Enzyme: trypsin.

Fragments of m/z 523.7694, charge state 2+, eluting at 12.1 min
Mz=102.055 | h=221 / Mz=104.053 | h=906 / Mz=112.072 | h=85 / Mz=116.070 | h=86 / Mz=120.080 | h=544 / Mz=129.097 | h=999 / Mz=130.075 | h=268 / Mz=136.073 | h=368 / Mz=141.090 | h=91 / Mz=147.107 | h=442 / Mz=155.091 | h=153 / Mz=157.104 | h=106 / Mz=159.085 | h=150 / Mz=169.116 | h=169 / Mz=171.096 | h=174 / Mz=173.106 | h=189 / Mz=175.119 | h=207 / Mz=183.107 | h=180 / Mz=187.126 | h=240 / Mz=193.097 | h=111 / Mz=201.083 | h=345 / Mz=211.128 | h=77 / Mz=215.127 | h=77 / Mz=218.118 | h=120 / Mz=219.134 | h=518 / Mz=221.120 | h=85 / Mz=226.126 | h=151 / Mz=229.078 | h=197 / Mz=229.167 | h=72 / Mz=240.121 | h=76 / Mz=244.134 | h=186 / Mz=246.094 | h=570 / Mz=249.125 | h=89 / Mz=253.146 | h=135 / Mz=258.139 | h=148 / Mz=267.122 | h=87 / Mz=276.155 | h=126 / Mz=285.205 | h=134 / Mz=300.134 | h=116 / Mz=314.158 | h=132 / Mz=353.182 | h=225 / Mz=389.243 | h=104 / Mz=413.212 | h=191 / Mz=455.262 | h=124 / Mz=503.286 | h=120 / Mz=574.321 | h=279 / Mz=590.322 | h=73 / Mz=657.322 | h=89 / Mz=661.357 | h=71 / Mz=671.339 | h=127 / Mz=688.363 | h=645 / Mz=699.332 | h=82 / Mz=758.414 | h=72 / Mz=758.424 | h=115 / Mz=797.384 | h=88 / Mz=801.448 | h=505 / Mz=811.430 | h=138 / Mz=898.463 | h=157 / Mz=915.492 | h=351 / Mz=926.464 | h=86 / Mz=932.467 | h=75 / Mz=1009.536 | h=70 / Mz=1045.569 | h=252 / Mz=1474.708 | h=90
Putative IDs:
1) MNINANIEK	0.99
Modifications: none | Theoretical neutral mass: 1045.5226 Da | Precursor error: +1.5 ppm | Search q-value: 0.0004 | Order not shown by the fragments: E8-K9
Identified fragments:
276.155 y2
389.243 y3
503.286 y4
574.321 y5
688.363 y6
801.448 y7
915.492 y8
246.094 b2
671.339 y6-NH3
898.463 y8-NH3
300.134 int NAN
413.212 int NINA
102.055 immonium E
104.053 immonium M